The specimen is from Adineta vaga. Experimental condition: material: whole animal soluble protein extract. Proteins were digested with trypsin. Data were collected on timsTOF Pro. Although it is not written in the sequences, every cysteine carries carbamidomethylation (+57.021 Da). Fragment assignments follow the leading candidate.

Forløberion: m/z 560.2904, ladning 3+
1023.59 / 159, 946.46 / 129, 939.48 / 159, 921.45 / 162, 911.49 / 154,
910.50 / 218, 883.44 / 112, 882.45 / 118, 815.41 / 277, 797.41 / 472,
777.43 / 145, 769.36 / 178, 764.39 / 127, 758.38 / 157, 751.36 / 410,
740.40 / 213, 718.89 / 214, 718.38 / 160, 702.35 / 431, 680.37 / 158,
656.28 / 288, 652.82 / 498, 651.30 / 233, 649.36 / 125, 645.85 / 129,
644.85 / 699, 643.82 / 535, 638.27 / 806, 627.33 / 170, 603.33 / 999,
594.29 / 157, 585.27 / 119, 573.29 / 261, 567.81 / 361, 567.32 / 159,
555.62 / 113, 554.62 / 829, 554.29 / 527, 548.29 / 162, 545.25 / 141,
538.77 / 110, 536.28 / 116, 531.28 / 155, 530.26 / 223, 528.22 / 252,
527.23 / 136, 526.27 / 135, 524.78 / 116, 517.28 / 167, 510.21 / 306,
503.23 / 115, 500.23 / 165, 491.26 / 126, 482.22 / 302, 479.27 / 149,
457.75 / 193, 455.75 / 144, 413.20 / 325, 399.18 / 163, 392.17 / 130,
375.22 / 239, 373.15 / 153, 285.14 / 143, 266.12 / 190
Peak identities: 375.22 (y3) | 603.33 (y5) | 740.40 (y6) | 797.41 (y7) | 910.50 (y8) | 455.75 (y8++) | 1023.59 (y9) | 644.85 (y11++) | 718.38 (y12++) | 517.28 (y13+++) | 528.22 (b4) | 656.28 (b5) | 769.36 (b6) | 882.45 (b7) | 939.48 (b8) | 538.77 (b9++) | 652.82 (b11++) | 702.35 (b12++) | 567.32 (y10-H2O++) | 567.81 (y10-NH3++) | 373.15 (b3-H2O) | 510.21 (b4-H2O) | 638.27 (b5-H2O) | 751.36 (b6-H2O) | 921.45 (b8-H2O) | 530.26 (b9-NH3++) | 643.82 (b11-H2O++) | 500.23 (a4) | 554.29 (precursor-H2O+++) | 554.62 (precursor-NH3+++) | 266.12 (internal HQ) | 285.14 (internal FH) | 399.18 (internal NFH) | 413.20 (internal FHQ) | 526.27 (internal FHQL) | 527.23 (internal NFHQ) | 718.89 (y12++ iso1)
Likeliest peptide: ENFHQLLGHLDVEK [confident, 99%]
Modifications: none
Chemical formula: C75H115N21O23
Calculated monoisotopic mass: 1677.8475 Da
Bond coverage: 11 of 13
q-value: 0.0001
Observed mass: 1677.849 Da
Order taken from the database: L10-D11, E13-K14